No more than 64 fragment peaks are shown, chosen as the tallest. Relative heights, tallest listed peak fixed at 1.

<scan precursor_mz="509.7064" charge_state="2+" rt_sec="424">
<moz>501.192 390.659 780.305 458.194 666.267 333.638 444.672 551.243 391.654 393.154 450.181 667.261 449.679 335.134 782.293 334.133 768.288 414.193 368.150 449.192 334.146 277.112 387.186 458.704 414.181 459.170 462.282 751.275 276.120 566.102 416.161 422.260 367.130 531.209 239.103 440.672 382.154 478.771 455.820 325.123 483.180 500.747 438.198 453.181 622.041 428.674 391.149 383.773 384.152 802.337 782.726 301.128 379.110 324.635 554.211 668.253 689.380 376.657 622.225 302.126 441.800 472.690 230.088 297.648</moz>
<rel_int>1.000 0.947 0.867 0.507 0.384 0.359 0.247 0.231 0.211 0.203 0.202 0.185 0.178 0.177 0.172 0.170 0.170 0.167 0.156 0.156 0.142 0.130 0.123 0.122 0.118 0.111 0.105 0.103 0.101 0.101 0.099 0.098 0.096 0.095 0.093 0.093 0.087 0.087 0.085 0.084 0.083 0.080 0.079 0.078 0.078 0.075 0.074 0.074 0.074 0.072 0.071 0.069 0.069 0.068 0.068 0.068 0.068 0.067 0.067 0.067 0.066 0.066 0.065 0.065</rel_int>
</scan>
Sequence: [+42.0106]-AHYHDNYG
Match confidence: almost certain
PTMs: acetylation on the N-terminus | Chemical formula: C45H55N13O15 | Calculated monoisotopic mass: 1017.3941 Da | Mass error: +4.1 ppm | Matched intensity: 49% | Bonds covered: 6 of 7 | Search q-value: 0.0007 | From protein: Uricase (Uox, P25688) | Protein positions: 2-9 | Organism: Mus musculus
Marked peaks: 239.103 y2, 768.288 y6, 453.181 y7 2+, 414.181 b3, 551.243 b4, 276.120 b4 2+, 666.267 b5, 333.638 b5 2+, 780.305 b6, 390.659 b6 2+, 335.134 y3-H2O, 751.275 y6-NH3, 444.672 y7-NH3 2+, 324.635 b5-H2O 2+, 501.192 prec-NH3 2+, 301.128 internal-HY, 416.161 internal-YHD

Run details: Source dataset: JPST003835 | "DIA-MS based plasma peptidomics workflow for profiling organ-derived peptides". The sample comes from Mus musculus. Experimental condition: material: liver; extract: endogenous peptide extract. Which protease was used? None; the peptides were measured undigested. Which instrument? timsTOF HT.